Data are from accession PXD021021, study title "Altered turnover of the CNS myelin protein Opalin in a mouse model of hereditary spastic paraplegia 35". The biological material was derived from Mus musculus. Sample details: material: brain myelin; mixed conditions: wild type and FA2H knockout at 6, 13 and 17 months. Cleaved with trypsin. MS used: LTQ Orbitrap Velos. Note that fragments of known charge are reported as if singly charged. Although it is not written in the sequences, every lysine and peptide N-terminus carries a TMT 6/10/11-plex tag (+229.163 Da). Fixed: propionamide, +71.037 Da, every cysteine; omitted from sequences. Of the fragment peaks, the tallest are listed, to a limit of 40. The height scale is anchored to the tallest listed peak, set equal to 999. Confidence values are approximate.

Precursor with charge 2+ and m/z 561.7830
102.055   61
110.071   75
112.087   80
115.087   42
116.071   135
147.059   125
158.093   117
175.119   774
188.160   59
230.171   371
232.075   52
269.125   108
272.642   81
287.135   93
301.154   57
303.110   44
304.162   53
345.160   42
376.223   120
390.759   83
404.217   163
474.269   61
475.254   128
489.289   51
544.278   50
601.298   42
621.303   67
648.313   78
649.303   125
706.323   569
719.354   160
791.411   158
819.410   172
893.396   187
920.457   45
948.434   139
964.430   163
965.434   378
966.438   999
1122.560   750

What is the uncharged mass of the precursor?
Using (m/z − 1.00728) × 2, the mass is 1121.551 Da.

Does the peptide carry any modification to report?
No modifications to list.

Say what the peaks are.
175.12 [y1], 304.16 [y2], 474.27 [y4], 648.31 [y5], 719.35 [y6], 404.22 [b1], 475.25 [b2], 649.30 [b3], 706.32 [b4], 819.41 [b5], 158.09 [y1-NH3], 287.14 [y2-NH3], 376.22 [a1], 621.30 [a3], 791.41 [a5], 1122.56 [parent], 303.11 [internal ACG], 345.16 [internal CGI], 102.06 [imm. E], 112.09 [imm. R-NH3], 230.17 [cleaved tag]

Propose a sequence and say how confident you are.
CACGIER
Match probability: 0.99

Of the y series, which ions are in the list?
y1, y2, y4, y5 and y6.

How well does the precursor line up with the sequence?
The calculated m/z is 561.7835, so the error is -0.9 ppm.

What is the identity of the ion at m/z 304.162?
mz=304.162; ion=y2; description=the last 2 residues (ER), charge 1+

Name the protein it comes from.
Contactin-associated protein-like 2 (Cntnap2, Q9CPW0), residues 728 to 734.